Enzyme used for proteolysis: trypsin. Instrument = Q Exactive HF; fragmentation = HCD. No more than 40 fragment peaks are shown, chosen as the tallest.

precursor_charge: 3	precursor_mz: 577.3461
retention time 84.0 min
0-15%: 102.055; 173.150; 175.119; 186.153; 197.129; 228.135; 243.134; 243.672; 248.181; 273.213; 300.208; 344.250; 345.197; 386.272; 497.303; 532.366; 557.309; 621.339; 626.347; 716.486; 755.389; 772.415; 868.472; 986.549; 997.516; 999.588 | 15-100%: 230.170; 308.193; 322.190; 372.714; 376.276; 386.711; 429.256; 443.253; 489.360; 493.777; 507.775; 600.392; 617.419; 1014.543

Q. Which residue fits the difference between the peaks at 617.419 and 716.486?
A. The gap equals 99.067 and corresponds to valine (V), which has a residue mass of 99.068.

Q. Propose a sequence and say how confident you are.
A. [+229.1629]-RQEELEVQIK[+229.1629]
Estimated confidence: almost certain, 99%

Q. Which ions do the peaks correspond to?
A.
102.055  imm E
228.135  int(VQ)
230.170  intact tag
243.134  int(EL)
322.190  b3(2+)
376.276  y1
386.272  b1
386.711  b4(2+)
443.253  b5(2+)
489.360  y2
497.303  b2-17
507.775  b6(2+)
557.309  b7(2+)
600.392  y3-17
617.419  y3
621.339  b8(2+)
626.347  b3-17
716.486  y4
755.389  b4-17
772.415  b4
868.472  b5-17
986.549  a6
997.516  b6-17
1014.543  b6

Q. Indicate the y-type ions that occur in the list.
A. y1, y2, y3 and y4.

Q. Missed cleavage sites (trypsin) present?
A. Yes, 1: after R1.

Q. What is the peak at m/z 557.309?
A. Peak at m/z 557.309, assigned b7(2+): the first 7 residues (RQEELEV), charge 2+.

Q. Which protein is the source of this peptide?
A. Major facilitator superfamily (MFS) profile domain-containing protein (EMIHUDRAFT_440685, R1FAZ1), residues 6 to 15.